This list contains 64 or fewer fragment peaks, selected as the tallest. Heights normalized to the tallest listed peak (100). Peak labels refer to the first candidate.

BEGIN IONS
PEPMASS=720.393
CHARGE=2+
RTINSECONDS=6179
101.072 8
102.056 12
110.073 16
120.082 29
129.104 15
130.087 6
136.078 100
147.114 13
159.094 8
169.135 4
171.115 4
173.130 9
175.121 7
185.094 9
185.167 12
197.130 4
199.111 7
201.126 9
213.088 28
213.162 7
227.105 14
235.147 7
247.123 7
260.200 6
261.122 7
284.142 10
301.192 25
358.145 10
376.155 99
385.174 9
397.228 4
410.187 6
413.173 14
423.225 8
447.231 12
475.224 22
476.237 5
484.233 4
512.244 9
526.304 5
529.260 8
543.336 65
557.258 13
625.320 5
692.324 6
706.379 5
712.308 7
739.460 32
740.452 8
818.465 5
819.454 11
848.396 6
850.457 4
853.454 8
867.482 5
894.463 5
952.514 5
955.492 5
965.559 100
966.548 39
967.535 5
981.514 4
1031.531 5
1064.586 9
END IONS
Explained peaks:
147.114 y1 +K
260.200 y2 +L
543.336 y4 +PW
739.460 y6 +PV
965.559 y8 +PE
213.088 b2 +DP
376.155 b3 +Y
475.224 b4 +V
129.104 y1-H2O
130.087 y1-NH3
526.304 y4-NH3
358.145 b3-H2O
185.094 a2
447.231 a4
169.135 internal-VP-CO
197.130 internal-VP
199.111 internal-PE-CO
227.105 internal-PE
284.142 internal-PW
397.228 internal-PWL
423.225 internal-VPEP
102.056 immonium E
136.078 immonium Y
159.094 immonium W
Leading candidate: DPYVPEPVPWLK (confidence 99%)
Molecular formula: C71H102N14O18
Explained intensity: 62%
Cleavages seen: 7 of 11
Measured neutral mass: 1438.771 Da

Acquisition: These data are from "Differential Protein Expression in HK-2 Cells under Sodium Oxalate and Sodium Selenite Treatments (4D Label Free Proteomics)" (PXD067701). The biological material was derived from Homo sapiens. Cleaved with trypsin. Instrument and fragmentation method: Q Exactive, HCD.